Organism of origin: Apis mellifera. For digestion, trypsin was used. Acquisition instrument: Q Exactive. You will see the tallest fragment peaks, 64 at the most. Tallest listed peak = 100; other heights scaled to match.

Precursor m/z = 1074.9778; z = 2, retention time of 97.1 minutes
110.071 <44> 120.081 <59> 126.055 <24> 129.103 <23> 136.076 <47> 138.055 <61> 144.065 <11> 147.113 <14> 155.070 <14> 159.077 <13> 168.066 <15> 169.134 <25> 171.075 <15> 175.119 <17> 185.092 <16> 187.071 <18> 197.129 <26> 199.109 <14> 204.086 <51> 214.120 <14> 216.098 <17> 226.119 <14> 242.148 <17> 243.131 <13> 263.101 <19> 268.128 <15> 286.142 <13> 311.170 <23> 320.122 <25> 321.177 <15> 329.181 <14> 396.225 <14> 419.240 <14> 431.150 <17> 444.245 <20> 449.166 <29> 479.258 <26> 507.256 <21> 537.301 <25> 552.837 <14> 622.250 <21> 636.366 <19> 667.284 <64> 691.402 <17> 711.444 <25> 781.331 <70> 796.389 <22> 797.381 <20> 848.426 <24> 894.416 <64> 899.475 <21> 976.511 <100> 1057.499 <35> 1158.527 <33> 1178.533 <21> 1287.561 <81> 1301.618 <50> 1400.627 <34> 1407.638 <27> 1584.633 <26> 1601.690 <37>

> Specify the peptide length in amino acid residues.
The peptide is 18 residues long.

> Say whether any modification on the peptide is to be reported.
Yes. On the peptide: carbamidomethylation on C14.

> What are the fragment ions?
147.11 is y1 +K, 321.18 is y3 +SS, 507.26 is y4 +W, 667.28 is y5 +C[+57.0215], 781.33 is y6 +N, 894.42 is y7 +L, 1158.53 is y9 +TY, 1287.56 is y10 +E, 263.10 is b2 +FD, 320.12 is b3 +G, 449.17 is b4 +E, 129.10 is y1-H2O, 431.15 is b4-H2O, 268.13 is int(GEV-H2O), 286.14 is int(GEV), 120.08 is immonium F, 136.08 is immonium Y

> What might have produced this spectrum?
FDGEVNSIETYLNC[+57.0215]WSSK
Estimated confidence: 99%

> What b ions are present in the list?
b2, b3 and b4.